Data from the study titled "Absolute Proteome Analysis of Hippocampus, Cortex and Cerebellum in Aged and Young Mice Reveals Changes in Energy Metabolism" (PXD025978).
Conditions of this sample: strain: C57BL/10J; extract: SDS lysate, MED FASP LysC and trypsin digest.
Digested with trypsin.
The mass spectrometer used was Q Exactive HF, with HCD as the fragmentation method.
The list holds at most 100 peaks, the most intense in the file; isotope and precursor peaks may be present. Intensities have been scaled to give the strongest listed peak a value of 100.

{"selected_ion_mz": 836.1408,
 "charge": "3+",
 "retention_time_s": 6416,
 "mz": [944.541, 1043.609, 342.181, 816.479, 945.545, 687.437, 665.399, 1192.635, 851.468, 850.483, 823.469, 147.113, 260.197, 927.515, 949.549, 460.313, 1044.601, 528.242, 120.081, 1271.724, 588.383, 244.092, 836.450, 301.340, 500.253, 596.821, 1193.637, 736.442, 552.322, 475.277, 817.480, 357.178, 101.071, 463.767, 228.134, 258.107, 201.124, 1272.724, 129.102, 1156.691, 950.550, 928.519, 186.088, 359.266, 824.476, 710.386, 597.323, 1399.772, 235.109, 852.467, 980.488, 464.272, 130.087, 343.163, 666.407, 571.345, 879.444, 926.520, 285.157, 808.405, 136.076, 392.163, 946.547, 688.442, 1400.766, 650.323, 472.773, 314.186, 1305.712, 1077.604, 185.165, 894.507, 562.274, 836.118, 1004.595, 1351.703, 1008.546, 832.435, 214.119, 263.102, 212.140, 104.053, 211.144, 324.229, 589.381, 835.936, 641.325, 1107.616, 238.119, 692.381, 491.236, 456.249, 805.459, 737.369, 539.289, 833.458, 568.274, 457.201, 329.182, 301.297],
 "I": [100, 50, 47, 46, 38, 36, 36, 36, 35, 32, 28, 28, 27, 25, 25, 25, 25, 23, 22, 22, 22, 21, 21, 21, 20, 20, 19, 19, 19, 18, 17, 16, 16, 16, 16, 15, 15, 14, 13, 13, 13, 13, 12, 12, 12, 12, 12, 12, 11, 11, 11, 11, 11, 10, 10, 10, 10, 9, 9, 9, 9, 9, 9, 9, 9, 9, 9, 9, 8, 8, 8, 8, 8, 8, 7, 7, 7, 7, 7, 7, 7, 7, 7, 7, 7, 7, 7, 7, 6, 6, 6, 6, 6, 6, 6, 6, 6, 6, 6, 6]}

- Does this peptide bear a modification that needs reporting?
  None to report.

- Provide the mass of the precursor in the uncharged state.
  2505.401 Da, i.e. (m/z − 1.00728) × 3.

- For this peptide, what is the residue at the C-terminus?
  Lysine [K].

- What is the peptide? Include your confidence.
  ASPPFPLIANVQDLVQEVQTVLK
Confidence: highly likely, 90%
Other possibilities: none

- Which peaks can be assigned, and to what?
  imm(Q) 101.071
imm(F) 120.081
y1-H2O 129.102
y1-NH3 130.087
y1 147.113
int(AN) 186.088
int(TV) 201.124
int(PL) 211.144
int(NV) 214.119
a3 228.134
b3-H2O 238.119
int(QD) 244.092
int(QE) 258.107
y2 260.197
int(ANV) 285.157
int(PLI) 324.229
int(VQT) 329.182
int(PPF) 342.181
int(VQD) 343.163
int(QDL) 357.178
y3 359.266
int(NVQD) 457.201
y4 460.313
y8-H2O²⁺ 463.767
y8-H2O²⁺ M+1 464.272
y8²⁺ 472.773
b5 500.253
y5-NH3 571.345
int(PPFPLI) 665.399
int(PPFPLI) M+1 666.407
y6 687.437
y6 M+1 688.442
b7-H2O 692.381
b7 710.386
b8-H2O 805.459
y7 816.479
y7 M+1 817.480
b8 823.469
b8 M+1 824.476
y15-H2O²⁺ 833.458
b9 894.507
y8-H2O 926.520
y8-NH3 927.515
y8-NH3 M+1 928.519
y8 944.541
y8 M+1 945.545
y8 M+2 946.547
b10 1008.546
y9 1043.609
y19²⁺ 1077.604
b11 1107.616
y10 1156.691
y11 1271.724
y11 M+1 1272.724
y12 1399.772
y12 M+1 1400.766